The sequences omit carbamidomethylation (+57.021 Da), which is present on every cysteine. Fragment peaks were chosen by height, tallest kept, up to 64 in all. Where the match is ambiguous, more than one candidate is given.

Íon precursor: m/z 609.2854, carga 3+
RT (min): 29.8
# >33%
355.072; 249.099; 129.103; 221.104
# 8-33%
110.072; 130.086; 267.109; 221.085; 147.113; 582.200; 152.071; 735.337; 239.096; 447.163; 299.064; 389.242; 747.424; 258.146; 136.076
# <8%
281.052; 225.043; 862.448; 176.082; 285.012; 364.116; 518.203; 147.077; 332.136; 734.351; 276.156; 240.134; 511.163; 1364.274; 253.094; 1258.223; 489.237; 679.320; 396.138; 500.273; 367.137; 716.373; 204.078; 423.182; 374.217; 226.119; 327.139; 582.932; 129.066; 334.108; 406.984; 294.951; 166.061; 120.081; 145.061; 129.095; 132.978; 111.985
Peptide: EHM[Oxidation]DAINHDTKELEK
Match confidence: fairly high, 90%
Mods: oxidation on M3 | Monoisotopic mass: 1824.8312 Da | Error: +1.7 ppm | Explained intensity: 44% | Bonds covered: 6 of 14 | Species: Homo sapiens
Assignments:
147.113,y1 +K
276.156,y2 +E
389.242,y3 +L
747.424,y6 +TKE
374.217,y6^2+
862.448,y7 +D
267.109,b2 +EH
129.103,y1-18
130.086,y1-17
258.146,y2-18
500.273,y4-18
249.099,b2-18
396.138,b3-18
511.163,b4-18
582.200,b5-18
334.108,int M[Oxidation]DA
367.137,int NHD
110.072,immonium H

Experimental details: The sample was taken from Homo sapiens. For digestion, trypsin was used. Fragmentation by HCD.